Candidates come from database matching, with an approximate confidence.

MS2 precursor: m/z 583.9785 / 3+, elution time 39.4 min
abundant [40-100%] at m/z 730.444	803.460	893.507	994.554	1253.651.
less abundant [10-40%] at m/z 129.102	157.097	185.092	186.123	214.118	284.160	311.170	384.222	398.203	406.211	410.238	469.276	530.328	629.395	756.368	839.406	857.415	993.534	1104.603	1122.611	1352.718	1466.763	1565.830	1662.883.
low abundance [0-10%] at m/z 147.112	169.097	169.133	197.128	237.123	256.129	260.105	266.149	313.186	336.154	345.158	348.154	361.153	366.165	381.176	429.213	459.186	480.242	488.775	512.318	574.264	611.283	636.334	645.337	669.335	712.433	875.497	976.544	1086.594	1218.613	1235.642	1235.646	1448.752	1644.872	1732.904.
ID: SPVNVMQTYTVKPGTK
How sure: 99%
Mods: none
Molecular formula: C77H128N20O24S
Theoretical neutral mass: 1748.9131 Da
Precursor error: +0.3 ppm
Matched intensity: 77%
Precursor neutral mass: 1748.914 Da
Residues the ladder does not order: K12-T15
Fragment ions: y7+ = 730.444, y8+ = 893.507, y9+ = 994.554, y11+ = 1253.651, y5+ = 530.328, y6+ = 629.395, y10+ = 1122.611, a2+ = 157.097, y13+ = 1466.763, b2+ = 185.092, VN internal = 214.118, b8-H2O+ = 839.406, y10-H2O+ = 1104.603, y14+ = 1565.830, b7+ = 756.368, b4+ = 398.203, y15+ = 1662.883, VN-CO internal = 186.123, y4-H2O+ = 384.222, y1-H2O+ = 129.102, y12+ = 1352.718, b3+ = 284.160, b8+ = 857.415, PVN internal = 311.170, PVNV internal = 410.238, MQ internal = 260.105, PV-CO internal = 169.133, VNV internal = 313.186, y9-H2O+ = 976.544, y5-H2O+ = 512.318, b3-H2O+ = 266.149, b6-NH3+ = 611.283, NVM internal = 345.158, b5-NH3+ = 480.242, y13-H2O+ = 1448.752, y1+ = 147.112, y8-H2O+ = 875.497, MQT internal = 361.153, TYT-H2O internal = 348.154, PVNVMQ internal = 669.335, PV internal = 197.128, b4-NH3+ = 381.176, y15-H2O+ = 1644.872, y11-H2O+ = 1235.646, y9-H2O++ = 488.775, PGT internal = 256.129, TYT internal = 366.165, y7-H2O+ = 712.433

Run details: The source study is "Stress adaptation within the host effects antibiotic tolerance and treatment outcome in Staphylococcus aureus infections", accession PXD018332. The sample is from Staphylococcus aureus. The peptides come from proteins digested with trypsin. The experiment used Q Exactive as its mass spectrometer.